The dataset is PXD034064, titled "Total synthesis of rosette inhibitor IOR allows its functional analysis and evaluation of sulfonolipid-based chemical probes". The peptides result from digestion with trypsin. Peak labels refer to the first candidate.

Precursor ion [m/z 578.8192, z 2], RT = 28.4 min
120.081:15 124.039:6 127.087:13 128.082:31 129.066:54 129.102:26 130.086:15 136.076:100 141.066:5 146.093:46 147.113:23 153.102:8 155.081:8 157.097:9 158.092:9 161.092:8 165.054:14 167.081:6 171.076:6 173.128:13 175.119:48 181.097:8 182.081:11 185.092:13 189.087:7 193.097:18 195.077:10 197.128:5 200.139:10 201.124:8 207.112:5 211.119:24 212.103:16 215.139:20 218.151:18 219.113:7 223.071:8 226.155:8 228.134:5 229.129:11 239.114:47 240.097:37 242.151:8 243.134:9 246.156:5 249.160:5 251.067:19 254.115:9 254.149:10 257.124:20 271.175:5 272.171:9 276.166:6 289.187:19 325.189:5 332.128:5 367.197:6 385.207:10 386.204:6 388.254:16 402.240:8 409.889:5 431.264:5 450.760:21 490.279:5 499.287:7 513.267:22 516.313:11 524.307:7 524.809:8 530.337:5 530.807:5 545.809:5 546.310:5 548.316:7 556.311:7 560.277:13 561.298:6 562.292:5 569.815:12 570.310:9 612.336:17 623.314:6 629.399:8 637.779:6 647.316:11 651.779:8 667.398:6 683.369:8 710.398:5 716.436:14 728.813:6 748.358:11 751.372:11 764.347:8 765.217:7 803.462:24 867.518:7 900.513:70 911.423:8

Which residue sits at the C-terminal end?
Lysine (K).

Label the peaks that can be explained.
[(147.113, "y1 +K"), (218.151, "y2 +A"), (289.187, "y3 +A"), (388.254, "y4 +V"), (516.313, "y5 +Q"), (629.399, "y6 +L"), (716.436, "y7 +S"), (803.462, "y8 +S"), (900.513, "y9 +P"), (450.760, "y9^2"), (257.124, "b2 +QQ"), (129.102, "y1-H2O"), (130.086, "y1-NH3"), (200.139, "y2-H2O"), (201.124, "y2-NH3"), (271.175, "y3-H2O"), (499.287, "y5-NH3"), (239.114, "b2-H2O"), (240.097, "b2-NH3"), (623.314, "b6-H2O"), (751.372, "b7-H2O"), (229.129, "a2"), (569.815, "p-H2O^2"), (570.310, "p-NH3^2"), (242.151, "internal VAA"), (385.207, "internal PSSL"), (513.267, "internal PSSLQ"), (612.336, "internal PSSLQV")]

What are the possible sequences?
{"QQPSSLQVAAK": "high, 99%"}

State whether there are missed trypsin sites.
None present.

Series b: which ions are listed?
b2.